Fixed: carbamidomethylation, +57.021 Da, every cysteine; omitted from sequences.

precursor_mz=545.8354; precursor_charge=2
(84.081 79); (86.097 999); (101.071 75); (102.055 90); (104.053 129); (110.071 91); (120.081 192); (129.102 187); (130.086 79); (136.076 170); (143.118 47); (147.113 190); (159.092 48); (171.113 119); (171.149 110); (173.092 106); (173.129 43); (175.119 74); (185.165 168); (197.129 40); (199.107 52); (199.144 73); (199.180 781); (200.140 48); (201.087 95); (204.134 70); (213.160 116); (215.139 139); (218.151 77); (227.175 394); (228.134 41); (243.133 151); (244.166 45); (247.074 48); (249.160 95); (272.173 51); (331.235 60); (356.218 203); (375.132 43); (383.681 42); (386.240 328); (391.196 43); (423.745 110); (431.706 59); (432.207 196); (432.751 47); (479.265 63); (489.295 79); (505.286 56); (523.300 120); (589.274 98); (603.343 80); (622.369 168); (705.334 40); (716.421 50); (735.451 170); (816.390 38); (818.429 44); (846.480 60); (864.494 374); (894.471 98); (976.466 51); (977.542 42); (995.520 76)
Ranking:
  LLEIVHPAAK | 99%
PTMs: none; Calculated mass: 1089.6546 Da; Matched intensity: 64%; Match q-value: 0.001; Species: Psylliodes chrysocephalus; Neutral mass: 1089.656 Da
Matched peaks: 86.097 = imm L/I, 199.180 = a2, 227.175 = b2, 864.494 = y8, 386.240 = y4, 356.218 = b3, 147.113 = y1, 129.102 = y1-H2O, 735.451 = y7, 185.165 = IV-CO internal, 622.369 = y6, 243.133 = LE internal, 215.139 = LE-CO internal, 523.300 = y5, 213.160 = IV internal, 423.745 = y8-H2O++, 110.071 = imm H, 102.055 = imm E, 130.086 = y1-NH3, 84.081 = imm K-NH3, 489.295 = y9++, 218.151 = y2, 846.480 = y8-H2O, 200.140 = y2-H2O, 432.751 = y8++

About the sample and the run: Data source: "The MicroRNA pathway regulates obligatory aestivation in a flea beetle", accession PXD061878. Taxon: Psylliodes chrysocephalus. Conditions of this sample: material: whole body, adult females (pool of 4). Proteolysis was carried out with trypsin. These are HCD spectra acquired on Q Exactive.